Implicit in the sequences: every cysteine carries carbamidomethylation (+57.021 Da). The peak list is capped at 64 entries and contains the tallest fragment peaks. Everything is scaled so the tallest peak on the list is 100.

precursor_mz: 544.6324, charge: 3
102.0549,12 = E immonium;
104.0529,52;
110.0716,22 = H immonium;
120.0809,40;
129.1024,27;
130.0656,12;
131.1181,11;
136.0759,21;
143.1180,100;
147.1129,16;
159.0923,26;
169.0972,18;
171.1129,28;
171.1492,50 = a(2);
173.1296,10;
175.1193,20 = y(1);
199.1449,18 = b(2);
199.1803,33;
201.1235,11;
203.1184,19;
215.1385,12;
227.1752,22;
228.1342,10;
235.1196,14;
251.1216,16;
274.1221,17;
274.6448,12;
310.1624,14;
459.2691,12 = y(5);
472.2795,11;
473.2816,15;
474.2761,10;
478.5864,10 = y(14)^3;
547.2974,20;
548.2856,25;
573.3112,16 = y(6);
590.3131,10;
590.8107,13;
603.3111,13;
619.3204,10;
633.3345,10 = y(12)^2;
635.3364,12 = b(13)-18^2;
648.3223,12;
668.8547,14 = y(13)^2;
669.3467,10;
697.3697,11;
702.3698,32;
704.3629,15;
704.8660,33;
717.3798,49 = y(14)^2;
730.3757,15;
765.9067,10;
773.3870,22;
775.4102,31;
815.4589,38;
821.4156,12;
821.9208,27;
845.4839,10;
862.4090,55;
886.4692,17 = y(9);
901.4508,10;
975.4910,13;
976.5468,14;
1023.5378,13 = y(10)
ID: VVPAIEHALENGGIGR (confident)
Modified residues: none
Calculated monoisotopic mass: 1630.8791 Da
Precursor error: -2.3 ppm
Intensity explained: 21%
Cleavages seen: 8 of 15
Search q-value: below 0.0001
Measured neutral mass: 1630.875 Da
Order taken from the database: I5-E6, A8-E10, G12-G15

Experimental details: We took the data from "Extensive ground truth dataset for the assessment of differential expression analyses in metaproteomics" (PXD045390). Peptides were generated by digestion with trypsin. Recorded with HCD fragmentation (instrument: Orbitrap Exploris 480).